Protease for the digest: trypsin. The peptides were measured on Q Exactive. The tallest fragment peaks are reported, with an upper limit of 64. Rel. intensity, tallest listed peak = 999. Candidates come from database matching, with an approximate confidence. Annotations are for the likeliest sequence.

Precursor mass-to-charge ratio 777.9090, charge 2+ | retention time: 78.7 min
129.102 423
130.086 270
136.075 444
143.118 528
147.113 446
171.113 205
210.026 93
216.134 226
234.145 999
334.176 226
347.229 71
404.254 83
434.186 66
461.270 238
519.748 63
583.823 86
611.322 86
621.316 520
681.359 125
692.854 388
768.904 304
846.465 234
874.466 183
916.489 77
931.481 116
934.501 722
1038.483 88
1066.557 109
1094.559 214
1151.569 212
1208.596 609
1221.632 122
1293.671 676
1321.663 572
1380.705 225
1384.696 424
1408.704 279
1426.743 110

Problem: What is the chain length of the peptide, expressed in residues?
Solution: Residues: 15.

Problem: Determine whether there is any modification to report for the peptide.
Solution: Negative.

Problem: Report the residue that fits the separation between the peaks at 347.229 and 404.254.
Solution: Spacing 57.025 -> glycine (G), residue mass 57.021.

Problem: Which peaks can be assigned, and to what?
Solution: y1 +K (147.113), y2 +S (234.145), y3 +L (347.229), y4 +G (404.254), y5 +G (461.270), y7 +GY (681.359), y10 +PGV (934.501), y12 +MR (1221.632), y12(2+) (611.322), y13 +Y (1384.696), y13(2+) (692.854), b2 +AV (171.113), b3 +Y (334.176), b5 +MR (621.316), b8 +PGV (874.466), b9 +G (931.481), b10 +Y (1094.559), b11 +G (1151.569), b12 +G (1208.596), b13 +L (1321.663), b14 +S (1408.704), y1-H2O (129.102), y1-NH3 (130.086), y2-H2O (216.134), y10-H2O (916.489), a2 (143.118), a8 (846.465), a10 (1066.557), a13 (1293.671), a14 (1380.705), prec-H2O(2+) (768.904), imm. Y (136.075)

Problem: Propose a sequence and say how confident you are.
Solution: AVYMRPGVGYGGLSK
Probability correct: 99%
Also possible: none

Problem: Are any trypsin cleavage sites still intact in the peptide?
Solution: None were missed.

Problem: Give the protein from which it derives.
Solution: Ribosomal protein S19, putative (Tc00.1047053510879.20, Q4DJY1, Trypanosoma cruzi), residues 80 to 94; it is shared, with other genes numbering 1.

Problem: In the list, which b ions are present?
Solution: b2, b3, b5, b8, b9, b10, b11, b12, b13 and b14.

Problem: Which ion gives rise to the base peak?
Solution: The identity of the m/z 234.145 peak is y2: the last 2 residues (SK), charge 1+.